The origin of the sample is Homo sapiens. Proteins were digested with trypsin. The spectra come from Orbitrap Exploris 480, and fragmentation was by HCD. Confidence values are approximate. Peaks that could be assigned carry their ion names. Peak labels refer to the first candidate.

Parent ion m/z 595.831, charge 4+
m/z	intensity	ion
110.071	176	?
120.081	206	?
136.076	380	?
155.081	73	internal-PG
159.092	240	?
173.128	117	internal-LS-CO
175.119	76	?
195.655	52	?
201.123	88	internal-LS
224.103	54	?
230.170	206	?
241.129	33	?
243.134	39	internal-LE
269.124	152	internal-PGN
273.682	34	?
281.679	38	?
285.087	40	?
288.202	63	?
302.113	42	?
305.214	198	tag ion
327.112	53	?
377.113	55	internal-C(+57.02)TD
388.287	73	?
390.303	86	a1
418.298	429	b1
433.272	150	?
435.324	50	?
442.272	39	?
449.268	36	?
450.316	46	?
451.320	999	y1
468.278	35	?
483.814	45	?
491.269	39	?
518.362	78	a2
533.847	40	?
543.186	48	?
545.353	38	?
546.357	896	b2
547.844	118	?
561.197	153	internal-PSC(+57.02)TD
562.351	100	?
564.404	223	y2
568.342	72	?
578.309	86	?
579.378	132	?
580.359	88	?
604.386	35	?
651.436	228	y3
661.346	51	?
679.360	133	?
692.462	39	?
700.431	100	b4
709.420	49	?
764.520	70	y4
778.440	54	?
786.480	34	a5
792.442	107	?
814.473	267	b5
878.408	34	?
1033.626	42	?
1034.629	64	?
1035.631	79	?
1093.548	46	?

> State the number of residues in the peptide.
Peptide length = 16 residues.

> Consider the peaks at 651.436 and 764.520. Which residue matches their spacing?
Subtraction gives 113.084, which matches the residue mass of leucine or isoleucine (L/I) (113.084).

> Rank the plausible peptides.
(+304.21)-IQPGNPSC(+57.02)TDLELSLK(+304.21)
Chance of being right: 99%
Also possible: none

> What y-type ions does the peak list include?
y1, y2, y3 and y4.

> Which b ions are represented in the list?
b1, b2, b4 and b5.

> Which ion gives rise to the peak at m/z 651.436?
m/z: 651.436 | Ion: y3 | Description: the last 3 residues (SLK), charge 1+